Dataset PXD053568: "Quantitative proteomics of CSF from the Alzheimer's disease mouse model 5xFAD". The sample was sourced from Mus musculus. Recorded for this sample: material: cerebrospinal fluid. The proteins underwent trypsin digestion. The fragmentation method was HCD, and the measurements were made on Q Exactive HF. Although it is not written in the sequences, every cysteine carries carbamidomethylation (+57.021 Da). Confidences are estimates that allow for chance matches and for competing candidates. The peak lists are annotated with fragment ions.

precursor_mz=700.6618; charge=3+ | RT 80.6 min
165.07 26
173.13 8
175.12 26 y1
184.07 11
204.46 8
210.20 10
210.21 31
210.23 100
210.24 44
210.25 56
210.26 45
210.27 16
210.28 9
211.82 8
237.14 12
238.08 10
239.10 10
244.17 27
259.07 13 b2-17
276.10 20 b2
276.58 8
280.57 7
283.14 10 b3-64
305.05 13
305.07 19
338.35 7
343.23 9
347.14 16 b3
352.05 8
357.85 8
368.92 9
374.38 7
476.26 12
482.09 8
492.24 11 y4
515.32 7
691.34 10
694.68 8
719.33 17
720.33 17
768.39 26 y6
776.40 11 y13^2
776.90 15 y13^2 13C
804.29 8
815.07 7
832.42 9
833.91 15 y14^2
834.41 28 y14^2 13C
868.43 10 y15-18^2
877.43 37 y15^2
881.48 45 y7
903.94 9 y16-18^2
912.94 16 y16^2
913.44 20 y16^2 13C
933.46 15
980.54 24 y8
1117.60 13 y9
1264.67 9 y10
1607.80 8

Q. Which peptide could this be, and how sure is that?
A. M[+15.9949]QASN[+0.9840]GETFHVLYLTTDR (prob. 0.95)

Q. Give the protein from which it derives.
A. Semaphorin-7A (Sema7a, Q9QUR8), residues 414 to 431.

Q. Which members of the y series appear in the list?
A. y1, y4, y6, y7, y8, y9, y10, y13, y14, y15 and y16.

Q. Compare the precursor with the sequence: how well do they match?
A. Using the theoretical m/z of 700.6616, one obtains an error of +0.3 ppm.